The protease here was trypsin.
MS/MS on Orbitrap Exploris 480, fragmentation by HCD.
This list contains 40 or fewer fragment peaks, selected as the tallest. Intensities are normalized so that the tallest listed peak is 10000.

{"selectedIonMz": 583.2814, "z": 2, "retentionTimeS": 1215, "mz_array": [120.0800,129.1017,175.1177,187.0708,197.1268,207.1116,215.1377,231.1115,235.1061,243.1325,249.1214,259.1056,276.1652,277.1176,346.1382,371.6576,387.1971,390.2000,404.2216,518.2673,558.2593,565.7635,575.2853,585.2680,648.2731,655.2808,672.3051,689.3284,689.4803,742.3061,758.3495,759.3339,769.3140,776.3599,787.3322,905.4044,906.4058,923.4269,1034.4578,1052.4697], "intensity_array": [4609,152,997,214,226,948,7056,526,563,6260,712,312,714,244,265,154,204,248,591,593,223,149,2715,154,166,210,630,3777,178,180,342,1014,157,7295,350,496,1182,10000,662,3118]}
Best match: IEFSNGNQTR [very strong]
PTMs: none
Molecular formula: C48H76N16O18
Precursor mass error: -3.5 ppm
Share of listed intensity explained: 94%
Bond coverage: 9 of 9
Order not shown by the fragments: none
Annotated peaks:
120.0800 → immonium F
175.1177 → y1
207.1116 → int(FS-CO)
215.1377 → a2
235.1061 → int(FS)
243.1325 → b2
249.1214 → int(EF-CO)
259.1056 → int(EF-H2O)
276.1652 → y2
277.1176 → int(EF)
387.1971 → y3-NH3
390.2000 → b3
404.2216 → y3
518.2673 → y4
558.2593 → y5-NH3
575.2853 → y5
672.3051 → y6-NH3
689.3284 → y6
758.3495 → y7-H2O
759.3339 → y7-NH3
776.3599 → y7
906.4058 → y8-NH3
923.4269 → y8
1034.4578 → y9-H2O
1052.4697 → y9